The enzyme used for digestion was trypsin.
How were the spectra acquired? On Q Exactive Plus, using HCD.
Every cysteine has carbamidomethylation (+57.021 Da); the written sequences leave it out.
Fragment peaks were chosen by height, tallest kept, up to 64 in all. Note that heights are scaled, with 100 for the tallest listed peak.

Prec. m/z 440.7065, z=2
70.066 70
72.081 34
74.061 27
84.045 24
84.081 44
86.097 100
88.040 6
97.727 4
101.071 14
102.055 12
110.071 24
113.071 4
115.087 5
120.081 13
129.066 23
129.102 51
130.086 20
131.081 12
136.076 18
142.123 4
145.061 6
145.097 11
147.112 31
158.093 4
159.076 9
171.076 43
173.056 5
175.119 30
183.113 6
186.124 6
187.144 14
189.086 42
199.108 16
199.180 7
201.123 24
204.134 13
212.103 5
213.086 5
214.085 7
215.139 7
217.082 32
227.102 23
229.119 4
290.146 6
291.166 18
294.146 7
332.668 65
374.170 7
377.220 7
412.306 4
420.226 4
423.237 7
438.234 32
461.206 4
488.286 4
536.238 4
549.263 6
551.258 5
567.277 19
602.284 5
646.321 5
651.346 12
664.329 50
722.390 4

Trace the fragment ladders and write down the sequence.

A neutral mass of 879.398 Da follows from the precursor at m/z 440.7065 with charge 2+.

The y ladder begins at 19.018 (water plus a proton) and is read from the C-terminus:
y1 147.112: +128.094 = K
y2 204.134: +57.022 = G
y3 291.166: +87.032 = S
y4 438.234: +147.068 = F
y5 567.277: +129.043 = E
y6 664.329: +97.052 = P
Gap between the last y ion and the whole peptide (MH+): 216.08 = possibly D + T, or E + S

Together the steps give {216.08}PEFSGK, with each open stretch written as its mass.

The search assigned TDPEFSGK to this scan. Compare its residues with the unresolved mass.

216.08 Da is TD, whose residues add up to 216.075.
Peptide mass: 879.397 Da (calculated).

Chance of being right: 0.99
Labelled peaks:
ion	m/z
imm(P)	70.066
y6++	332.668
y1-H2O	129.102
y6	664.329
imm(K-NH3)	84.081
a2	189.086
b2	217.082
y4	438.234
y1	147.112
a1	74.061
imm(E-H2O)	84.045
y1-NH3	130.086
y5	567.277
y3	291.166
y2	204.134
imm(F)	120.081
imm(E)	102.055
int PEF	374.170
imm(D)	88.040
y2-H2O	186.124
y5-H2O	549.263
y6-H2O	646.321
y4-H2O	420.226
int PEFS	461.206